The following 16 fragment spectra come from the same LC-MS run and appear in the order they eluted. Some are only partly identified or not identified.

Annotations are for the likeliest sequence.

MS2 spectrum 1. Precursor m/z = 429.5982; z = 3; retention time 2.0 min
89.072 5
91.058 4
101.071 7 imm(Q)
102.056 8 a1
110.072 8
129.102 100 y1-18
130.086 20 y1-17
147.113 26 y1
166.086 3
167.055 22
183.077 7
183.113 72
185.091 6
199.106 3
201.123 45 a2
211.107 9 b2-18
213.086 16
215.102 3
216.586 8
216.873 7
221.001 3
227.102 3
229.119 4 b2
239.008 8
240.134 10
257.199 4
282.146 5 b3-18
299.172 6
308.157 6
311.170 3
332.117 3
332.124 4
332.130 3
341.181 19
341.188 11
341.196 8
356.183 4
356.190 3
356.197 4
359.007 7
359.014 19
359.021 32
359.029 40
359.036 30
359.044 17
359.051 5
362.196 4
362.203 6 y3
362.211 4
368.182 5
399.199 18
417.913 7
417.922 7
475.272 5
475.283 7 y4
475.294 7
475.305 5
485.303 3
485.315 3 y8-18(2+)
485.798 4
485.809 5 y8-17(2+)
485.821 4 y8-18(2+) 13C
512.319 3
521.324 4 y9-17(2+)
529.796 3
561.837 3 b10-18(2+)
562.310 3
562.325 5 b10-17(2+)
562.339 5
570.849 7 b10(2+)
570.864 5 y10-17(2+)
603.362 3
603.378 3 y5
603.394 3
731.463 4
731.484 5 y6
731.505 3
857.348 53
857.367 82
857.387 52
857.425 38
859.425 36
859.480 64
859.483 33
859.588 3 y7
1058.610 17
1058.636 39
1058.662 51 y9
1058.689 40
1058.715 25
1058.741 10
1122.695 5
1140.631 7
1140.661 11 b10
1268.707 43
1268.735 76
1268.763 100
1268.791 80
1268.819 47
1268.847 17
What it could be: {"EVAQKKKISQK": 0.90}
Mass error: +0.8 ppm; Precursor neutral mass: 1285.773 Da

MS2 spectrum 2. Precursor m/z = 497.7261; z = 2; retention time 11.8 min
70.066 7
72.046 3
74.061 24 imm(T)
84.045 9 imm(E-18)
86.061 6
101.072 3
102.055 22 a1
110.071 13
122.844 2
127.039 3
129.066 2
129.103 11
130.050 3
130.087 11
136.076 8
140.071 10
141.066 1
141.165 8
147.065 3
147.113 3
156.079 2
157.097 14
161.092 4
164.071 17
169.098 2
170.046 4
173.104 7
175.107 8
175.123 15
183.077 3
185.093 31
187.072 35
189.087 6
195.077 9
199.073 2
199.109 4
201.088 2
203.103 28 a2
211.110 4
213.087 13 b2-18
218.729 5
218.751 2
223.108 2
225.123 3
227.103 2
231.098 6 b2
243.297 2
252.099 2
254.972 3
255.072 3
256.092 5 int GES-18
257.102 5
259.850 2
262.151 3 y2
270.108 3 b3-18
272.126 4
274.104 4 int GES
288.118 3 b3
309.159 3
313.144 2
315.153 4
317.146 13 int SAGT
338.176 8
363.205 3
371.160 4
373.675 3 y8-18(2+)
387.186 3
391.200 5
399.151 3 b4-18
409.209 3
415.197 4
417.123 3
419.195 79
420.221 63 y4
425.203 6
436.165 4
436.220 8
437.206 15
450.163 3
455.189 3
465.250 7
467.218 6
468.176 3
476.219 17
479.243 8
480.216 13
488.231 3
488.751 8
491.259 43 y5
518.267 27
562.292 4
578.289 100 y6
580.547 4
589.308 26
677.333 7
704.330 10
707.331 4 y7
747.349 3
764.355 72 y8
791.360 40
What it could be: {"ETGESAGTSR": 0.99}
Mass error: +1.3 ppm; Precursor neutral mass: 993.438 Da

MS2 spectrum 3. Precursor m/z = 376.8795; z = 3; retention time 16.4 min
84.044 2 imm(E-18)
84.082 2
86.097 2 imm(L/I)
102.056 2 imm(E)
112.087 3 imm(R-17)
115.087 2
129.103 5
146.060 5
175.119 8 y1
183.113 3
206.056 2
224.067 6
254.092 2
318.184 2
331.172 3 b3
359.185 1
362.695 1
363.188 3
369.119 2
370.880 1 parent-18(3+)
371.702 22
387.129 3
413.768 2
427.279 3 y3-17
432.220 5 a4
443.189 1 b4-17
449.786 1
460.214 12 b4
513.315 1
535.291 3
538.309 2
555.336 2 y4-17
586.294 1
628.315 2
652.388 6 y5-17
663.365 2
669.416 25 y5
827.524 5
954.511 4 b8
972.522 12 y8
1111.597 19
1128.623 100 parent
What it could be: {"RSSEPQIRR": 0.99}
Mass error: +0.6 ppm; Precursor neutral mass: 1127.617 Da

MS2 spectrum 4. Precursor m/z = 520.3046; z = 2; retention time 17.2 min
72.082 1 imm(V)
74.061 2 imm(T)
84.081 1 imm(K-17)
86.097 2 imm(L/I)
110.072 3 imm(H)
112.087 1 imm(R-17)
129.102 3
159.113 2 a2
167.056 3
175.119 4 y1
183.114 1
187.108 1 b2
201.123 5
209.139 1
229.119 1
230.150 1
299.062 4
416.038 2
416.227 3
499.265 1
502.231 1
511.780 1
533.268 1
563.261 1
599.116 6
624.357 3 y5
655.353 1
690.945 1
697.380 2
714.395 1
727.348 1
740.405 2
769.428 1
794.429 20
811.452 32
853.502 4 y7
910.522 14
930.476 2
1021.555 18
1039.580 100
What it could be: {"SVTKALQHR": 0.90}
Mass error: +1.2 ppm; Precursor neutral mass: 1038.595 Da

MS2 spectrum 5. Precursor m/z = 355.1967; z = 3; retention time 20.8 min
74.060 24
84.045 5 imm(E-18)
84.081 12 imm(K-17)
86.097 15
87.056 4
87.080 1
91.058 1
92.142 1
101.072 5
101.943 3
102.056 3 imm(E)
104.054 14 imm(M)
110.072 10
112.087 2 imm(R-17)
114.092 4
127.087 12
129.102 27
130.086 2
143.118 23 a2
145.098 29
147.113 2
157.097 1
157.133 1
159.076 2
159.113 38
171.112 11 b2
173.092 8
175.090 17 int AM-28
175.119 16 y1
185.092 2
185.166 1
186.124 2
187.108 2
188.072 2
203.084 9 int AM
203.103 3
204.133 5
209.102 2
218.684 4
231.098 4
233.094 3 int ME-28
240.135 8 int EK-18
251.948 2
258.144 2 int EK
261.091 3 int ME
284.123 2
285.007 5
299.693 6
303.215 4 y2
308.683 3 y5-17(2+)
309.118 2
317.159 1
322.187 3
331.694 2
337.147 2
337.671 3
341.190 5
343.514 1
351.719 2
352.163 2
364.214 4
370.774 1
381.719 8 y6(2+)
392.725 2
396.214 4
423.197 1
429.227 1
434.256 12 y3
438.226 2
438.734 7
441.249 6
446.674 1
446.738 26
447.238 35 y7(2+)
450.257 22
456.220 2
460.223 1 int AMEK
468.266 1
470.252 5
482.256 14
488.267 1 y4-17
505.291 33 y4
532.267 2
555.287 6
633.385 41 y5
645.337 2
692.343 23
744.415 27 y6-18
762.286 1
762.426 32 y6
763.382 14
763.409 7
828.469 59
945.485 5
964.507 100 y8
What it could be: {"VAMEKAMKR": 0.99}
Mass error: +0.4 ppm; Precursor neutral mass: 1062.568 Da

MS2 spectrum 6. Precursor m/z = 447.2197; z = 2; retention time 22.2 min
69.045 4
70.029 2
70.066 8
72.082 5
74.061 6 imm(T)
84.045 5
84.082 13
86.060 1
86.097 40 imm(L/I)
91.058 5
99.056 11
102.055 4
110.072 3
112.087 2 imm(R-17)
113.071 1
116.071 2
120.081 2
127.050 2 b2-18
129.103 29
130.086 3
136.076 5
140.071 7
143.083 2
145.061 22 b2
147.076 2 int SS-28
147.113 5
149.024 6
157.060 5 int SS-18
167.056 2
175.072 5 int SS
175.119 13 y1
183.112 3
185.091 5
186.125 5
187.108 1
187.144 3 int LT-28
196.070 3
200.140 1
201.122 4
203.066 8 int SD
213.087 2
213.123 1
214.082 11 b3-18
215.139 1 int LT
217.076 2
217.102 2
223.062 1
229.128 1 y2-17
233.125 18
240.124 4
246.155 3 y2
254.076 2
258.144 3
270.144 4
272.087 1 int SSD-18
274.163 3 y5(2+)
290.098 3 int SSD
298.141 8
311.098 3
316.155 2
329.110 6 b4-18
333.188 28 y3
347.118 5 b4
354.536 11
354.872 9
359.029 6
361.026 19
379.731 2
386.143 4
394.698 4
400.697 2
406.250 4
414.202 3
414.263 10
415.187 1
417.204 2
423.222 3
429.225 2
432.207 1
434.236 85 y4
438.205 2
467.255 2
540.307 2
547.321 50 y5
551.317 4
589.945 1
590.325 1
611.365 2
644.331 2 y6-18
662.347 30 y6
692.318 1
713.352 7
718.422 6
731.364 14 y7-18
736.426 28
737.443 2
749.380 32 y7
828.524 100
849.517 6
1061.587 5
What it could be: {"GSSDLTSAR": 0.99}
Mass error: -0.2 ppm; Precursor neutral mass: 892.425 Da

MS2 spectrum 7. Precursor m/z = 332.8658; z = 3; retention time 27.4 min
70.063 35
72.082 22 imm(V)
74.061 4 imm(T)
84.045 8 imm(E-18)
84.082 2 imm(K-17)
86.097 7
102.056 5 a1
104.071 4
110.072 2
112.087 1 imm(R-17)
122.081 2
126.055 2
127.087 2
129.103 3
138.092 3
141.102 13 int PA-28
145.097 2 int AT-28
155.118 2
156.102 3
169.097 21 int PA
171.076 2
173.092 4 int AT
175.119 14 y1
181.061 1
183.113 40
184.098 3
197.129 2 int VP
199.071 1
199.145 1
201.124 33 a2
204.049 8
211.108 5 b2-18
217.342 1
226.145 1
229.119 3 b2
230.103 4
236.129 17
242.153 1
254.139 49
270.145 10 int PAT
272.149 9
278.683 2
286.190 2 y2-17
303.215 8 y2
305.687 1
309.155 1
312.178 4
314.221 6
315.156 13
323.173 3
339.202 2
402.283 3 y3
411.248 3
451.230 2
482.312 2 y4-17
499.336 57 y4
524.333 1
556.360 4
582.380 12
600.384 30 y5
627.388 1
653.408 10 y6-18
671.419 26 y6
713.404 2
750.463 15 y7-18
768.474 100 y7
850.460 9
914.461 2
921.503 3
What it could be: {"EVPATPVKR": 0.99}
Mass error: -0.8 ppm; Precursor neutral mass: 995.576 Da

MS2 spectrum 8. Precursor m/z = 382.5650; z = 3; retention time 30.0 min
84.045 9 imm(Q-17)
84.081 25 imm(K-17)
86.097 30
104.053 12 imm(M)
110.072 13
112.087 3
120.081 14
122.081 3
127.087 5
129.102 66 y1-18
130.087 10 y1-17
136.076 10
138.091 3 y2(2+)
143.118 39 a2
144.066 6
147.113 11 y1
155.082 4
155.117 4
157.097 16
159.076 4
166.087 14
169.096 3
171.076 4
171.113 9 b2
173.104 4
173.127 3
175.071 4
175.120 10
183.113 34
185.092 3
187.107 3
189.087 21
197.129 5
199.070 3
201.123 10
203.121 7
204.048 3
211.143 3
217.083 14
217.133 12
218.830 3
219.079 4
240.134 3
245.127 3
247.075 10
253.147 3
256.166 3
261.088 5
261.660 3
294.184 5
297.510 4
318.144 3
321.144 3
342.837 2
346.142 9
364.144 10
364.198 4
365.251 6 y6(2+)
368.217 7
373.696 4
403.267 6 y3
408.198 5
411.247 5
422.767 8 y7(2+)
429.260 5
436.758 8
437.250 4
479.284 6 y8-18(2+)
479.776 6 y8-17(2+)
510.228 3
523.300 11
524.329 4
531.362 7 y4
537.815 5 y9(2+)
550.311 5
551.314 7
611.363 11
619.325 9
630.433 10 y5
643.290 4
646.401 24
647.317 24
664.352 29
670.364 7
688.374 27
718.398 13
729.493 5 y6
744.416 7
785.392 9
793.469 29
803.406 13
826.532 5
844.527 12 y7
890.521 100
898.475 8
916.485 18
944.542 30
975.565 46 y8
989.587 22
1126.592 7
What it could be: {"AVMDVVKKQK": 0.90}
Mass error: +8.2 ppm; Precursor neutral mass: 1144.673 Da

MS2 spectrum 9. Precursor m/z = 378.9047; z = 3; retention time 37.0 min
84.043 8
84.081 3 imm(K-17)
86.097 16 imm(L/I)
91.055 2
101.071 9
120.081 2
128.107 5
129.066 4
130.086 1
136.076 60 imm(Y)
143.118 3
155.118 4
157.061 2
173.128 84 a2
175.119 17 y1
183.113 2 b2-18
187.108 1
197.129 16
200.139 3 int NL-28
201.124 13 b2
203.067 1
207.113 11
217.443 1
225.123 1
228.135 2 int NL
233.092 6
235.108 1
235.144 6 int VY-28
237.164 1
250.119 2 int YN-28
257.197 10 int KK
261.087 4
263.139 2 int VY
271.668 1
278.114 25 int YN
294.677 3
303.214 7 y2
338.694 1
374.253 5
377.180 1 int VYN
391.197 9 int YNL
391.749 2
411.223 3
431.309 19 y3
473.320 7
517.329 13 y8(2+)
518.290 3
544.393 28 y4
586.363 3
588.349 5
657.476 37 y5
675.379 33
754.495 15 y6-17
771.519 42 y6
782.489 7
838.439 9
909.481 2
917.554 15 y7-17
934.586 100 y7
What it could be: {"TVYNLIKKR": 0.99}
Mass error: +0.2 ppm; Precursor neutral mass: 1133.692 Da

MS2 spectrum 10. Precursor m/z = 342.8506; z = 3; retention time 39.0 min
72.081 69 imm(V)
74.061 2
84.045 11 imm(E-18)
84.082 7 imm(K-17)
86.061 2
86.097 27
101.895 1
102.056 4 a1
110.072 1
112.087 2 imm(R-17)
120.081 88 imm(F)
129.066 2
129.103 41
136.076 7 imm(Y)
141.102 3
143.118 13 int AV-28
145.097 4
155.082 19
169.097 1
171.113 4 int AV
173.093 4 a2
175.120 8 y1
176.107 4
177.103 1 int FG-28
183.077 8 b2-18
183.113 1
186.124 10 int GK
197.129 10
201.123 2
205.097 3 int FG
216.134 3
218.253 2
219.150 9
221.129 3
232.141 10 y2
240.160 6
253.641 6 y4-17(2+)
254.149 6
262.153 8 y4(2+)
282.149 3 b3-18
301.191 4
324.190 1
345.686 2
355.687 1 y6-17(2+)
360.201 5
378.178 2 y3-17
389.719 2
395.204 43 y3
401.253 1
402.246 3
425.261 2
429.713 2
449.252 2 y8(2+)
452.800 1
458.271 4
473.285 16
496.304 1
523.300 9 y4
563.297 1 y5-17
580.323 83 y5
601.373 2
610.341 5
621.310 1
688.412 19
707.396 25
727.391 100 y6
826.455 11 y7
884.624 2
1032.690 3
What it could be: {"EAVFGKYGR": 0.99}
Mass error: +0.5 ppm; Precursor neutral mass: 1025.530 Da

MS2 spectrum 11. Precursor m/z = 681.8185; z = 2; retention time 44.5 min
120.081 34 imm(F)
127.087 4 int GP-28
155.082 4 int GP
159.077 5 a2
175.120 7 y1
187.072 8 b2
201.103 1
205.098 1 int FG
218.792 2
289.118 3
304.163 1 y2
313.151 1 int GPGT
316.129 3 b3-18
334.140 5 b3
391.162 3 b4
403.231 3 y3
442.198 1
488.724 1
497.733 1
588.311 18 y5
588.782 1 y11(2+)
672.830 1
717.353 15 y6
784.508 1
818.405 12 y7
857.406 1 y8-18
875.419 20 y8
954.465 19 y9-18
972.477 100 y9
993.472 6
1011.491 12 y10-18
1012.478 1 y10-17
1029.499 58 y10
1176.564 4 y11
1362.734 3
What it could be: {"DAFGPGTEGQVER": 0.99}
Mass error: +0.9 ppm; Precursor neutral mass: 1361.622 Da

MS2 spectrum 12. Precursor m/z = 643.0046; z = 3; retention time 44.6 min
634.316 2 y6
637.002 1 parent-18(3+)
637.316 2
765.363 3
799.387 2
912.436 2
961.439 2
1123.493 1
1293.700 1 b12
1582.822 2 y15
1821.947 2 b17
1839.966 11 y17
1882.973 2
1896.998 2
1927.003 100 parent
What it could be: {"STRTYSLGSALRPSTSRS": 0.60}
Precursor neutral mass: 1925.992 Da

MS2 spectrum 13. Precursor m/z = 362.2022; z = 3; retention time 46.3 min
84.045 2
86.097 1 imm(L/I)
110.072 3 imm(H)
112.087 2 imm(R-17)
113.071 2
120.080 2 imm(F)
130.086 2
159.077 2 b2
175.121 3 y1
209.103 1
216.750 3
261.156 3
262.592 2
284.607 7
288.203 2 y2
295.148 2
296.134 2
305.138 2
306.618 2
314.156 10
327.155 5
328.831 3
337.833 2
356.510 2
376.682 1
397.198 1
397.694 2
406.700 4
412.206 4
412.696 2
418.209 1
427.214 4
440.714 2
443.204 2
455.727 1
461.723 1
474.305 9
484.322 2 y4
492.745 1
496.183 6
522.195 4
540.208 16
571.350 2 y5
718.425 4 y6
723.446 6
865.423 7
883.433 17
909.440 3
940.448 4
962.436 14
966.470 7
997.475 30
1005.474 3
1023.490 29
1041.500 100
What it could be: {"ASAHFSPVLR": 0.90}
Mass error: +2.1 ppm; Precursor neutral mass: 1083.585 Da

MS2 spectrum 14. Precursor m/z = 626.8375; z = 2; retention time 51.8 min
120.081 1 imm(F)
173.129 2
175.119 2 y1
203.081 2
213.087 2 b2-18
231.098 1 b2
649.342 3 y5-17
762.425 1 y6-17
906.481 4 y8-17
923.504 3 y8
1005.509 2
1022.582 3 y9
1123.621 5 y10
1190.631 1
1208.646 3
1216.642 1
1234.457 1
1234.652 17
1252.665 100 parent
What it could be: {"ETVGSIFSRTR": 0.90}
Mass error: +2.6 ppm; Precursor neutral mass: 1251.660 Da

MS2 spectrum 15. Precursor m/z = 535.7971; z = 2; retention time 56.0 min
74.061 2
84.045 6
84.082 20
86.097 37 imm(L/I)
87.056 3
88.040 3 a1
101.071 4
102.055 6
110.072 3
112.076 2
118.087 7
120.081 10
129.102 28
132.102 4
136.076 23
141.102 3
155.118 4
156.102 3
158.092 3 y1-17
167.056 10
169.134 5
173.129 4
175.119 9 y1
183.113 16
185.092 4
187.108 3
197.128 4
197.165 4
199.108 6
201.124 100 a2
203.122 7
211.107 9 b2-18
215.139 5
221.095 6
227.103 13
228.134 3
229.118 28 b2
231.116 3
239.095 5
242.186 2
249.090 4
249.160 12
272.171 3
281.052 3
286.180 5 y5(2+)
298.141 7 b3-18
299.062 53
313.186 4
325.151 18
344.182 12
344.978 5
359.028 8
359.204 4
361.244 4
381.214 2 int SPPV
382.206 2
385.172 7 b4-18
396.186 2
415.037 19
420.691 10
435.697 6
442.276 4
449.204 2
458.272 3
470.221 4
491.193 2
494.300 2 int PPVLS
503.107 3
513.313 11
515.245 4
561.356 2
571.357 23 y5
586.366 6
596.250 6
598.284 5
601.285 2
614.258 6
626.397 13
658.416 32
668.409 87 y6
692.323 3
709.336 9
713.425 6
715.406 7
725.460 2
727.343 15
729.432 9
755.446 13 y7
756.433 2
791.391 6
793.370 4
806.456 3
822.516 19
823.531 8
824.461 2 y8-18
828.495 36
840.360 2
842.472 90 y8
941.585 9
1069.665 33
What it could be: {"DISSPPVLSR": 0.99}
Mass error: +2.7 ppm; Precursor neutral mass: 1069.580 Da

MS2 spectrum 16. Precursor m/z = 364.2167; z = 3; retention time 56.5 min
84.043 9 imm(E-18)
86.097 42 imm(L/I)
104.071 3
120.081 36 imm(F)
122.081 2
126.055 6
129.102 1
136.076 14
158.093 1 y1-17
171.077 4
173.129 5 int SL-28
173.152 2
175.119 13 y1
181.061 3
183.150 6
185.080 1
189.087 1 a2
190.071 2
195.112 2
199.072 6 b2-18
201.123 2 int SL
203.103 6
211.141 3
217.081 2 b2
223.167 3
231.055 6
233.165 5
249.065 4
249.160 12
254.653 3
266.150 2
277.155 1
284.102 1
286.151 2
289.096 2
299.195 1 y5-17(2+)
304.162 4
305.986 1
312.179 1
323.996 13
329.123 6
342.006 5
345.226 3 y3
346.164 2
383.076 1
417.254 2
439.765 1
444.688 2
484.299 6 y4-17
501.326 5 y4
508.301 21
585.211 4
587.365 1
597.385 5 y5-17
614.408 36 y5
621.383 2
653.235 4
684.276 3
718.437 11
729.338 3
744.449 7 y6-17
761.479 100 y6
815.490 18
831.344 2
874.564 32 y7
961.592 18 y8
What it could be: {"ESLFIRAVR": 0.99}
Mass error: -1.1 ppm; Precursor neutral mass: 1089.628 Da
Likely co-fragmented peptide: YIPPIPVHR, charge 3, m/z 364.55; its peaks: 277.155 [b2]; 312.179 [y2]; 508.301 [y4]; 621.383 [y5]; 718.437 [y6]; 815.490 [y7]

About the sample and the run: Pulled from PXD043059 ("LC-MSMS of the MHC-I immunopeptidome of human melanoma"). Taxonomy: Homo sapiens. There was no protease digestion in this experiment. Acquisition was done on orbitrap.